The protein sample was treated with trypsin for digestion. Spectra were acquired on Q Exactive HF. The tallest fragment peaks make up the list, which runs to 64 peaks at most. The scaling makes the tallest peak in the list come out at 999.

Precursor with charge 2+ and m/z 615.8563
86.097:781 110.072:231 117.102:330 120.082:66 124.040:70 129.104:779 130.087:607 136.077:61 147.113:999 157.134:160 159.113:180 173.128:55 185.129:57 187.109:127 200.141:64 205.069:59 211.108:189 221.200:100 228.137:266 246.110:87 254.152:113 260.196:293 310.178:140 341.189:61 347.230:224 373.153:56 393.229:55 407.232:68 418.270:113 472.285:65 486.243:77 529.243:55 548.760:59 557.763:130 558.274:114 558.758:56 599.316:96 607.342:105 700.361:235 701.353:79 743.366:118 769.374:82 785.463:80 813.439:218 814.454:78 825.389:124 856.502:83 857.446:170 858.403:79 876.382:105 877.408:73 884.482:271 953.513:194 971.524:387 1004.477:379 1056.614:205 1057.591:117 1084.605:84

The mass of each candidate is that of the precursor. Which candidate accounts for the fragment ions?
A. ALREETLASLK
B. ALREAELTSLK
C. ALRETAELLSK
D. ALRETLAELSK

Answer: A, ALREETLASLK. Matched b and y ions by option: 12 for A, 7 for B, 5 for C and 5 for D.

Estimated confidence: 99%
Marked peaks: y1 +K at 147.113, y2 +L at 260.196, y3 +S at 347.230, y4 +A at 418.270, b2 +AL at 185.129, b5 +REE at 599.316, b6 +T at 700.361, b7 +L at 813.439, b7(2+) at 407.232, b8 +A at 884.482, b9 +S at 971.524, b10 +L at 1084.605, y1-18 at 129.104, y1-17 at 130.087, b9-18 at 953.513, a2 at 157.134, a10 at 1056.614, p-17(2+) at 607.342, imm(L/I) at 86.097